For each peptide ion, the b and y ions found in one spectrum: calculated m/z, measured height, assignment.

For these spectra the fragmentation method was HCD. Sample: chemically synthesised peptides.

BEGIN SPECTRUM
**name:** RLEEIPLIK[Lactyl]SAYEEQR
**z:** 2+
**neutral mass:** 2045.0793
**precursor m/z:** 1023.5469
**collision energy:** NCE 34
Peak	ProductMz	INTENSITY [%]	Annotation
1	175.1190	100.0	y1
2	303.1775	70.2	y2
3	432.2201	21.5	y3
4	528.2776	39.6	b4
5	641.3617	17.0	b5
6	851.4985	17.6	b7
7	964.5826	18.2	b8
8	1405.7322	77.9	y11
9	1518.8163	20.6	y12
10	1743.9164	28.9	b14
END SPECTRUM

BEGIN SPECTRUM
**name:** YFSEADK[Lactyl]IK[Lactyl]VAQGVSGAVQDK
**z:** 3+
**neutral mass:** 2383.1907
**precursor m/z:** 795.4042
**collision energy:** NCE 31
Peak	ProductMz	INTENSITY [%]	Annotation
1	147.1128	9.5	y1
2	262.1397	17.7	y2
3	311.1390	30.7	b2
4	352.6823	1.3	y7^2
5	390.1983	29.0	y3
6	398.1711	5.7	b3
7	402.2165	1.9	y8^2
8	430.7273	0.1	y9^2
9	457.2005	1.0	b7^2
10	489.2667	27.5	y4
11	494.7565	2.2	y10^2
12	513.7426	0.7	b8^2
13	527.2136	2.6	b4
14	530.2751	1.2	y11^2
15	560.3038	13.0	y5
16	579.8093	1.0	y12^2
17	598.2507	7.8	b5
18	613.8006	13.8	b9^2
19	617.3253	41.3	y6
20	663.3348	6.8	b10^2
21	679.8674	3.1	y13^2
22	698.8534	0.3	b11^2
23	704.3574	99.0	y7
24	713.2777	7.8	b6
25	762.8827	1.0	b12^2
26	791.3934	6.4	b13^2
27	803.4258	21.8	y8
28	840.9276	0.9	b14^2
29	860.4472	100.0	y9
30	884.4436	0.6	b15^2
31	913.3938	21.5	b7
32	929.4995	0.2	y17^2
33	948.4729	0.2	b17^2
34	988.5058	25.6	y10
35	1026.4779	36.3	b8
36	1059.5430	54.1	y11
37	1119.5499	0.9	b20^2
38	1158.6113	21.6	y12
39	1226.5940	9.7	b9
40	1325.6624	5.3	b10
41	1358.7274	6.0	y13
42	1396.6995	1.4	b11
43	1581.7795	0.8	b13
END SPECTRUM

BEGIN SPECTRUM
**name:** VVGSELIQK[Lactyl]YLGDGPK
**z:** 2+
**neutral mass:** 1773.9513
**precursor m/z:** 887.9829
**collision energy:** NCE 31
Peak	ProductMz	INTENSITY [%]	Annotation
1	147.1128	53.0	y1
2	199.1441	46.9	b2
3	244.1656	31.3	y2
4	256.1656	20.3	b3
5	301.1870	89.2	y3
6	343.1976	30.6	b4
7	416.2140	32.1	y4
8	472.2402	29.6	b5
9	473.2354	89.6	y5
10	539.2824	15.1	y9^2
11	585.3243	16.3	b6
12	586.3195	58.5	y6
13	595.8244	8.1	y10^2
14	749.3828	51.8	y7
15	760.4037	14.5	y13^2
16	826.4669	24.3	b8
17	949.4989	100.0	y8
18	1077.5575	85.4	y9
19	1190.6416	89.8	y10
20	1303.7256	42.5	y11
21	1432.7682	18.9	y12
22	1519.8003	3.9	y13
23	1576.8217	22.0	y14
24	1675.8901	2.5	y15
END SPECTRUM

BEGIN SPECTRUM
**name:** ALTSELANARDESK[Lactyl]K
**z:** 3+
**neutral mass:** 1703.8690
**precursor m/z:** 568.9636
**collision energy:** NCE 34
Peak	ProductMz	INTENSITY [%]	Annotation
1	147.1128	20.1	y1
2	185.1284	42.1	b2
3	286.1761	6.7	b3
4	347.2289	12.2	y2
5	373.2082	0.9	b4
6	434.2609	8.6	y3
7	453.2380	1.8	y7^2
8	502.2508	3.1	b5
9	510.2594	10.1	y8^2
10	545.7780	25.2	y9^2
11	563.3035	13.8	y4
12	602.3200	42.8	y10^2
13	666.8413	32.7	y11^2
14	678.3304	3.6	y5
15	710.3574	70.3	y12^2
16	760.8812	100.0	y13^2
17	817.4232	2.2	y14^2
18	834.4316	3.9	y6
19	905.4687	8.3	y7
20	1019.5116	17.9	y8
21	1090.5487	28.7	y9
22	1203.6328	11.7	y10
23	1332.6754	3.6	y11
24	1419.7074	1.4	y12
END SPECTRUM

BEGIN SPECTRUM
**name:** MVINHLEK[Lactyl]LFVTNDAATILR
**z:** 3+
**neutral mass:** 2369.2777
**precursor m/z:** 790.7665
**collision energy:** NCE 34
Peak	ProductMz	INTENSITY [%]	Annotation
1	175.1190	24.9	y1
2	231.1162	10.8	b2
3	288.2030	7.9	y2
4	344.2002	3.0	b3
5	401.2871	6.9	y3
6	502.3347	15.6	y4
7	519.2761	34.6	b8^2
8	573.3719	27.8	y5
9	575.8181	5.9	b9^2
10	595.3021	8.7	b5
11	644.4090	53.4	y6
12	649.3523	2.0	b10^2
13	708.3862	16.8	b6
14	749.4103	2.3	b12^2
15	759.4359	33.6	y7
16	837.4287	28.0	b7
17	873.4789	51.6	y8
18	974.5266	100.0	y9
19	985.5062	3.7	b17^2
20	1037.5448	66.8	b8
21	1073.5950	50.7	y10
22	1150.6289	56.7	b9
23	1220.6633	22.4	y11
24	1297.6973	20.4	b10
25	1333.7474	4.4	y12
26	1396.7657	4.2	b11
END SPECTRUM

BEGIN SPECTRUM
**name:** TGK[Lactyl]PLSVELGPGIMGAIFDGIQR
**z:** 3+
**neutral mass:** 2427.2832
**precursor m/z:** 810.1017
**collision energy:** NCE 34
Peak	ProductMz	INTENSITY [%]	Annotation
1	175.1190	21.3	y1
2	303.1775	6.8	y2
3	359.1925	46.3	b3
4	473.2831	72.9	y4
5	569.3293	11.3	b5
6	588.3100	23.6	y5
7	656.3614	5.0	b6
8	661.3718	2.7	b13^2
9	687.8635	5.4	y13^2
10	735.3784	60.7	y6
11	755.4298	8.8	b7
12	848.4625	44.8	y7
13	884.4724	10.1	b8
14	919.4996	19.3	y8
15	976.5211	100.0	y9
16	978.5110	17.7	b19^2
17	997.5565	9.0	b9
18	1054.5779	10.9	b10
19	1107.5615	60.9	y10
20	1208.6521	11.3	b12
21	1220.6456	8.0	y11
22	1277.6671	7.8	y12
23	1374.7198	11.0	y13
24	1431.7413	7.5	y14
25	1544.8253	2.6	y15
END SPECTRUM

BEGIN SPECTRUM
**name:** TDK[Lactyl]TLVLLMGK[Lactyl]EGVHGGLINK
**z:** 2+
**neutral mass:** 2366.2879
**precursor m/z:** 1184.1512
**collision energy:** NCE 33
Peak	ProductMz	INTENSITY [%]	Annotation
1	147.1128	19.3	y1
2	261.1557	24.5	y2
3	374.2398	9.7	y3
4	417.1980	67.9	b3
5	487.3239	9.6	y4
6	518.2457	44.9	b4
7	544.3453	6.2	y5
8	601.3668	30.7	y6
9	631.3297	31.3	b5
10	730.3981	30.3	b6
11	738.4257	60.2	y7
12	843.4822	19.7	b7
13	894.5156	36.3	y9
14	956.5663	9.7	b8
15	1023.5582	17.7	y10
16	1223.6743	14.6	y11
17	1280.6957	100.0	y12
18	1411.7362	65.7	y13
19	1524.8203	57.6	y14
20	1637.9043	52.2	y15
21	1736.9728	28.3	y16
22	1850.0568	13.0	y17
END SPECTRUM

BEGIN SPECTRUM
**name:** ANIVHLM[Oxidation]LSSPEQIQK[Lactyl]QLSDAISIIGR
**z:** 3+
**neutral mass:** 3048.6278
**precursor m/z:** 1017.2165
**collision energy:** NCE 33
Peak	ProductMz	INTENSITY [%]	Annotation
1	175.1190	12.2	y1
2	186.0873	12.1	b2
3	232.1404	39.6	y2
4	299.1714	10.6	b3
5	345.2245	34.4	y3
6	398.2398	4.3	b4
7	458.3085	11.6	y4
8	535.2987	15.7	b5
9	545.3406	53.6	y5
10	648.3828	17.3	b6
11	654.8345	3.6	b12^2
12	658.4246	19.1	y6
13	718.8638	6.0	b13^2
14	729.4617	38.6	y7
15	775.4058	4.9	b14^2
16	795.4182	19.0	b7
17	839.4351	3.3	b15^2
18	844.4887	35.0	y8
19	908.5023	23.6	b8
20	931.5208	100.0	y9
21	939.4931	16.3	b16^2
22	995.5342	20.3	b9
23	1044.6047	73.1	y10
24	1082.5663	28.8	b10
25	1161.0939	3.0	b20^2
26	1172.6633	57.0	y11
27	1308.6616	19.8	b12
28	1372.7794	40.7	y12
29	1436.7202	25.0	b13
30	1500.8380	21.9	y13
31	1549.8043	16.1	b14
32	1677.8629	12.6	b15
END SPECTRUM

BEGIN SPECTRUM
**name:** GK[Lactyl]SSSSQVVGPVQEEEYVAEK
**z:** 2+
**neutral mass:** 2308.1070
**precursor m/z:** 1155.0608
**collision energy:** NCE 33
Peak	ProductMz	INTENSITY [%]	Annotation
1	258.1448	64.8	b2
2	276.1554	27.5	y2
3	345.1768	23.8	b3
4	446.2609	27.5	y4
5	738.3668	34.3	y6
6	996.4520	46.7	y8
7	1126.5500	35.2	y20^2
8	1377.6532	100.0	y12
9	1476.7217	45.6	y13
END SPECTRUM

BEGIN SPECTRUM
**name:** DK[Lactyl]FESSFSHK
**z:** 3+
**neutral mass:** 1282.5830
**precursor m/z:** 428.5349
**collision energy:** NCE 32
Peak	ProductMz	INTENSITY [%]	Annotation
1	147.1128	39.3	y1
2	232.1130	2.8	b3^2
3	259.6397	25.1	y4^2
4	284.1717	37.1	y2
5	303.1557	23.7	y5^2
6	316.1503	100.0	b2
7	340.1503	12.3	b5^2
8	346.6718	5.6	y6^2
9	371.2037	90.5	y3
10	463.2187	66.5	b3
11	484.7273	31.0	y8^2
12	518.2722	86.4	y4
13	584.7853	14.6	y9^2
14	592.2613	18.3	b4
15	605.3042	58.6	y5
16	679.2933	2.0	b5
17	692.3362	91.0	y6
18	766.3254	3.4	b6
19	821.3788	27.8	y7
END SPECTRUM

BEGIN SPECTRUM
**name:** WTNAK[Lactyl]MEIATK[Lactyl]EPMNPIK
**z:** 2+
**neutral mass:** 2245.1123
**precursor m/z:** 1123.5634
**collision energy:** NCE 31
Peak	ProductMz	INTENSITY [%]	Annotation
1	147.1128	12.8	y1
2	260.1969	6.3	y2
3	288.1343	14.1	b2
4	357.2496	15.9	y3
5	471.2926	3.8	y4
6	602.3331	12.8	y5
7	673.3304	22.8	b5
8	699.3858	47.3	y6
9	804.3709	14.2	b6
10	828.4284	18.5	y7
11	887.4599	56.3	y14^2
12	922.9785	4.2	y15^2
13	933.4135	2.7	b7
14	945.4423	5.7	b15^2
15	1028.5444	32.8	y8
16	1030.5238	100.0	y17^2
17	1046.4976	3.0	b8
18	1050.5106	1.1	b17^2
19	1117.5347	3.1	b9
20	1129.5922	9.6	y9
21	1200.6293	37.3	y10
22	1313.7134	19.2	y11
23	1442.7560	5.1	y12
24	1573.7964	15.9	y13
25	1773.9125	39.1	y14
26	1844.9496	2.5	y15
END SPECTRUM

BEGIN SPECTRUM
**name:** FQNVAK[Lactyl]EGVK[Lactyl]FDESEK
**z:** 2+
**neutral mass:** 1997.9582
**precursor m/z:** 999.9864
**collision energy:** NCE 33
Peak	ProductMz	INTENSITY [%]	Annotation
1	147.1128	20.1	y1
2	276.1343	97.6	b2
3	363.1874	31.2	y3
4	390.1772	78.9	b3
5	489.2456	25.4	b4
6	492.2300	17.7	y4
7	560.2827	15.0	b5
8	607.2570	37.1	y5
9	754.3254	71.8	y6
10	889.4414	11.7	b7
11	954.4415	53.7	y7
12	1053.5099	20.9	y8
13	1110.5314	100.0	y9
14	1239.5740	72.8	y10
15	1439.6901	57.7	y11
16	1510.7272	86.6	y12
17	1723.8174	18.0	b14
18	1723.8385	18.0	y14
END SPECTRUM

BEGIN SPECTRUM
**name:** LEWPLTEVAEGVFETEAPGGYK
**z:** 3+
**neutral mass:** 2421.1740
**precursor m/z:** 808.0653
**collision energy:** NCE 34
Peak	ProductMz	INTENSITY [%]	Annotation
1	147.1128	11.0	y1
2	243.1339	16.4	b2
3	310.1761	5.0	y2
4	367.1976	7.2	y3
5	424.2191	6.9	y4
6	429.2133	8.5	b3
7	521.2719	100.0	y5
8	526.2660	3.8	b4
9	592.3090	38.1	y6
10	639.3501	3.7	b5
11	721.3515	18.7	y7
12	740.3978	4.9	b6
13	822.3992	36.2	y8
14	869.4404	8.5	b7
15	951.4418	26.8	y9
16	968.5088	11.2	b8
17	997.4913	5.3	y19^2
18	1039.5459	7.4	b9
19	1098.5103	37.7	y10
20	1168.5885	3.4	b10
21	1225.6100	8.9	b11
22	1254.6001	5.8	y12
23	1454.6798	3.5	y14
END SPECTRUM

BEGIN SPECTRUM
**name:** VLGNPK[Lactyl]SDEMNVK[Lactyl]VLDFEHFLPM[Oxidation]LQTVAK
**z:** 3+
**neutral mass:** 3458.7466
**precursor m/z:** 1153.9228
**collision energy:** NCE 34
Peak	ProductMz	INTENSITY [%]	Annotation
1	147.1128	25.4	y1
2	213.1598	92.3	b2
3	218.1499	44.7	y2
4	270.1812	100.0	b3
5	317.2183	19.5	y3
6	384.2242	31.1	b4
7	418.2660	41.6	y4
8	442.2296	3.2	b8^2
9	481.2769	11.4	b5
10	546.3246	20.6	y5
11	582.3283	4.3	y10^2
12	650.8577	11.7	y11^2
13	659.4086	13.0	y6
14	681.3930	10.2	b6
15	788.9133	3.7	y13^2
16	806.4440	4.2	y7
17	902.9688	4.7	y15^2
18	903.4968	89.9	y8
19	942.4746	3.0	b16^2
20	1016.5809	33.0	y9
21	1052.5610	8.6	y17^2
22	1159.1167	5.0	y19^2
23	1163.6493	27.0	y10
24	1224.6370	8.6	y20^2
25	1289.1582	3.5	y21^2
26	1300.7083	30.2	y11
27	1356.6464	7.9	b12
28	1390.1877	10.9	y23^2
29	1429.7509	9.2	y12
30	1538.7721	4.5	y25^2
31	1576.8192	16.3	y13
32	1680.8463	5.6	y28^2
33	1691.8462	8.8	y14
34	1804.9302	13.0	y15
35	1903.9987	7.9	y16
END SPECTRUM